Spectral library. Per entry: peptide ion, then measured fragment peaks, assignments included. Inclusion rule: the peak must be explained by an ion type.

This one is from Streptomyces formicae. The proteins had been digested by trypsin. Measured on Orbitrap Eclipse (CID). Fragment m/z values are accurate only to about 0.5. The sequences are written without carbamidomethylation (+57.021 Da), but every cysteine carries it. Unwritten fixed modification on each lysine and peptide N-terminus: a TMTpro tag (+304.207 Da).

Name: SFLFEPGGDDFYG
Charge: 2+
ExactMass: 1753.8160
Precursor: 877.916
m_z: [539.3,652.4,799.5,827.4,828.4,928.6,929.5,956.4,1103.4,1254.5,1369.6,1516.7]
relInt: [37,84,229,717,76,999,86,186,41,32,40,99]
label: ["b2","b3","b4","y8","y8 iso1","b5","b5 iso1","y9","y10","b9","b10","b11"]
P(correct): 99%